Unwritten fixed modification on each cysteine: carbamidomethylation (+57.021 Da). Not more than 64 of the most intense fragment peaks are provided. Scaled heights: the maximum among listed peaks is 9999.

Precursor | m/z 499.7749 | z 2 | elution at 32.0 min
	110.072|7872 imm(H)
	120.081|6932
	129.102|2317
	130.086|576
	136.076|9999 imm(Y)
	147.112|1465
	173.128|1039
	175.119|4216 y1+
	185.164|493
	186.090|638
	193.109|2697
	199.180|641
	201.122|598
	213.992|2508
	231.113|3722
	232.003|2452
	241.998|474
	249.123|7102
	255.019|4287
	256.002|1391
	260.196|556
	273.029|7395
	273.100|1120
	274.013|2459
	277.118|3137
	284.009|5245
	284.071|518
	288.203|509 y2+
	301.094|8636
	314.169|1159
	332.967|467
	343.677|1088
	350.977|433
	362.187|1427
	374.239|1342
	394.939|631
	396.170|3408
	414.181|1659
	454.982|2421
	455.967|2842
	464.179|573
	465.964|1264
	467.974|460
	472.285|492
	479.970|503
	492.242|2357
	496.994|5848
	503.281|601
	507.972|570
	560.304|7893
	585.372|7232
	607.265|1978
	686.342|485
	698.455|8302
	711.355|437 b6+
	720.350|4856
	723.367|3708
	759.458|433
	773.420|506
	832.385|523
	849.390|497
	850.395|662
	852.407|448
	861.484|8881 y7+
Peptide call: HYLEPAIR, 85% / other, 15%
Elemental formula: C46H71N13O12
Mass error: +0.7 ppm
Bonds covered: 3 of 7
Neutral mass: 997.535 Da
Residues whose order the peaks leave open: Y2-A6

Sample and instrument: The sample was prepared from Homo sapiens. The fragments were produced by HCD.